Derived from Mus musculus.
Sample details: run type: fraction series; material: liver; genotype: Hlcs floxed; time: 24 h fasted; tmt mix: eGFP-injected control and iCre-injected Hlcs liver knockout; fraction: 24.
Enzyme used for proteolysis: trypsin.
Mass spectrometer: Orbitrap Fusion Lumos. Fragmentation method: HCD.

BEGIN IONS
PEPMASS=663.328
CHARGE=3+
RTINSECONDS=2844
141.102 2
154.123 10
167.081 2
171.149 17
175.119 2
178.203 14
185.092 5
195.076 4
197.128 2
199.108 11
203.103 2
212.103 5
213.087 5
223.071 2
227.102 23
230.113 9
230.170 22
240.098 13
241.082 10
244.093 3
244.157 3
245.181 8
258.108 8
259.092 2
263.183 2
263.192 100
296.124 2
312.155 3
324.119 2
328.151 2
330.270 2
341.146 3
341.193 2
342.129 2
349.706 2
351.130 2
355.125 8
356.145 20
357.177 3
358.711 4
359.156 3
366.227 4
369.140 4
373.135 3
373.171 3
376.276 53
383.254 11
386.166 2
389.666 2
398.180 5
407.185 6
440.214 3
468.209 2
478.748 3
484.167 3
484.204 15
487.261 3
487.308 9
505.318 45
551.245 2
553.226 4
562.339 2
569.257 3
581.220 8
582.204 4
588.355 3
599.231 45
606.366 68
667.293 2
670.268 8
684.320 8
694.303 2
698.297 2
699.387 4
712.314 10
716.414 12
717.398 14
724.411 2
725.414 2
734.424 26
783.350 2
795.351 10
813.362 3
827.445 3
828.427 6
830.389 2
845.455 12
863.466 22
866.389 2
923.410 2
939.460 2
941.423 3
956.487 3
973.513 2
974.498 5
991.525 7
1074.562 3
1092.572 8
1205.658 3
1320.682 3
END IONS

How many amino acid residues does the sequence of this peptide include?
Residue count: 15.

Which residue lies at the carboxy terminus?
K, that is, lysine.

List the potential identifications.
1) [+42.0106]-AAPEEQDLTQEQTEK[+229.1629] | 99%

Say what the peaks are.
167.081: b2-H2O, 185.092: b2, 230.170: intact tag, 244.157: y2-H2O 2+, 341.146: TQE-H2O internal, 355.125: EQD-H2O internal, 356.145: PEE internal, 357.177: QDL internal, 358.711: y4-H2O 2+, 359.156: TQE internal, 373.135: EQD internal, 376.276: y1, 386.166: QEQ internal, 484.204: PEEQ internal, 487.261: y6-H2O 2+, 487.308: y2-H2O, 505.318: y2, 588.355: y3-H2O, 599.231: PEEQD internal, 606.366: y3, 712.314: PEEQDL internal, 716.414: y4-H2O, 717.398: y4-NH3, 734.424: y4, 845.455: y5-H2O, 863.466: y5, 973.513: y6-H2O, 974.498: y6-NH3, 991.525: y6, 1074.562: y7-H2O, 1092.572: y7, 1205.658: y8, 1320.682: y9

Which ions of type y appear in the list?
y1, y2, y3, y4, y5, y6, y7, y8 and y9.